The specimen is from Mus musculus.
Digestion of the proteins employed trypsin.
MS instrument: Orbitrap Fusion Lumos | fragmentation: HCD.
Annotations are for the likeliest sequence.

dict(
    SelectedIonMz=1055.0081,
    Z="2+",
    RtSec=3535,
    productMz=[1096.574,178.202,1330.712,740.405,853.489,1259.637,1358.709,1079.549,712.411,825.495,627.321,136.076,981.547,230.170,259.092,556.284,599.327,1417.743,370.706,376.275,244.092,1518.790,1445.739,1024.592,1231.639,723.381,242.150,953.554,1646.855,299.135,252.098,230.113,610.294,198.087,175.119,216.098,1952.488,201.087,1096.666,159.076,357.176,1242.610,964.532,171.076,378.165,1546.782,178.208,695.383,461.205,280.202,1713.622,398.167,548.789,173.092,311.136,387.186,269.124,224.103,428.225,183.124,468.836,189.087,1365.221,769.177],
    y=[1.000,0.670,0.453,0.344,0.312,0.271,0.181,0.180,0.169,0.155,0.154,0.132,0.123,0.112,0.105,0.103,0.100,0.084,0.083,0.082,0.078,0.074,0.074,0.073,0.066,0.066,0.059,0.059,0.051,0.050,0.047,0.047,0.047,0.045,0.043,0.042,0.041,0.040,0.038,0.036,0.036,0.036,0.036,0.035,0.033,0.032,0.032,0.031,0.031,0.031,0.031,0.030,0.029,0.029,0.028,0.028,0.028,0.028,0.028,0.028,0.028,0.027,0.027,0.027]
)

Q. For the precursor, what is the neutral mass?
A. 2108.002 Da; that is (m/z − 1.00728) times 2.

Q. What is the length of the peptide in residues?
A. Residue count: 19.

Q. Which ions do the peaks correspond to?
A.
428.225 b(4)+
556.284 b(5)+
627.321 b(6)+
740.405 b(7)+
853.489 b(8)+
981.547 b(9)+
1096.574 b(10)+
548.789 b(10)++
1259.637 b(11)+
1358.709 b(12)+
1445.739 b(13)+
1546.782 b(14)+
259.092 y(2)-H2O+
610.294 b(6)-NH3+
1079.549 b(10)-NH3+
1242.610 b(11)-NH3+
599.327 a(6)+
712.411 a(7)+
825.495 a(8)+
953.554 a(9)+
1231.639 a(11)+
1330.712 a(12)+
1417.743 a(13)+
1518.790 a(14)+
159.076 internal-SA
171.076 internal-ST-H2O
173.092 internal-AE-CO
189.087 internal-ST
198.087 internal-QS-H2O
201.087 internal-AE
216.098 internal-QS
230.113 internal-TQ
242.150 internal-LQ
244.092 internal-QD
357.176 internal-LQD
378.165 internal-DYV
136.076 immonium Y

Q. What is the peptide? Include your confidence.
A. RAEAQALLQDYVSTQSAEE
Estimated confidence: 99%

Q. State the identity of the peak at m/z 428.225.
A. m/z 428.225 represents b(4)+, namely the first 4 residues (RAEA), charge 1+.

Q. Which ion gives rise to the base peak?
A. mz=1096.574; ion=b(10)+; description=the first 10 residues (RAEAQALLQD), charge 1+